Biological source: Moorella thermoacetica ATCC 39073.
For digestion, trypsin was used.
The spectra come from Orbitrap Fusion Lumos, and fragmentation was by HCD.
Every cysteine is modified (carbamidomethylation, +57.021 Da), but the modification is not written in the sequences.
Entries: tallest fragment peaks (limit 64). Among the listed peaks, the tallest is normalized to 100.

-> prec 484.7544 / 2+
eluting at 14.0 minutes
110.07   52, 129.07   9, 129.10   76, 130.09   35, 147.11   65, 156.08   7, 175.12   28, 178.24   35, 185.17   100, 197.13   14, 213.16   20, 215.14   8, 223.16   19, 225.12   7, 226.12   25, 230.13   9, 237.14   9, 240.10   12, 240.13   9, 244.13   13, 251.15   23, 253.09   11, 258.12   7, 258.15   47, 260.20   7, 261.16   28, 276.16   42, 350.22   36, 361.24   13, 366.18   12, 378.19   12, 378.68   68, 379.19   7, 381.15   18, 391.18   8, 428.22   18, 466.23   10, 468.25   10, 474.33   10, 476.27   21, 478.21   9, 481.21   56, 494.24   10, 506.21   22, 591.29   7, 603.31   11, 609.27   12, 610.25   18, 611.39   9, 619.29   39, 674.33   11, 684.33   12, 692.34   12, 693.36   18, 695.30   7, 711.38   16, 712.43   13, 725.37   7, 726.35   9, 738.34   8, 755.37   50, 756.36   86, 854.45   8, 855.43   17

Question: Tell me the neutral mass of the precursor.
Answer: Subtract 1.00728 from the m/z and multiply the result by 2: 967.494 Da.

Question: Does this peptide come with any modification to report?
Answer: No, none to report.

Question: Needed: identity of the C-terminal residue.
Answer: K, lysine.

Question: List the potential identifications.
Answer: IVHIDDEK
Probability correct: 99%
Not ruled out: n/a

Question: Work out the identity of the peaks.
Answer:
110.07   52 [imm(H)], 129.07   9 [?], 129.10   76 [y1-H2O], 130.09   35 [y1-NH3], 147.11   65 [y1], 156.08   7 [?], 175.12   28 [?], 178.24   35 [?], 185.17   100 [a2], 197.13   14 [?], 213.16   20 [b2], 215.14   8 [?], 223.16   19 [int HI-CO], 225.12   7 [?], 226.12   25 [?], 230.13   9 [?], 237.14   9 [int VH], 240.10   12 [?], 240.13   9 [?], 244.13   13 [?], 251.15   23 [int HI], 253.09   11 [?], 258.12   7 [?], 258.15   47 [y2-H2O], 260.20   7 [?], 261.16   28 [?], 276.16   42 [y2], 350.22   36 [b3], 361.24   13 [?], 366.18   12 [int HID], 378.19   12 [?], 378.68   68 [y6^2], 379.19   7 [?], 381.15   18 [?], 391.18   8 [y3], 428.22   18 [y7^2], 466.23   10 [?], 468.25   10 [?], 474.33   10 [?], 476.27   21 [?], 478.21   9 [?], 481.21   56 [int HIDD], 494.24   10 [?], 506.21   22 [y4], 591.29   7 [?], 603.31   11 [?], 609.27   12 [?], 610.25   18 [?], 611.39   9 [?], 619.29   39 [y5], 674.33   11 [?], 684.33   12 [?], 692.34   12 [?], 693.36   18 [b6], 695.30   7 [?], 711.38   16 [?], 712.43   13 [?], 725.37   7 [?], 726.35   9 [?], 738.34   8 [y6-H2O], 755.37   50 [?], 756.36   86 [y6], 854.45   8 [?], 855.43   17 [y7]
Likely also present: EQTHITLK, charge 2, m/z 485.27; its peaks: y2 260.20, y3 361.24, y4 474.33, y5 611.39, y6 712.43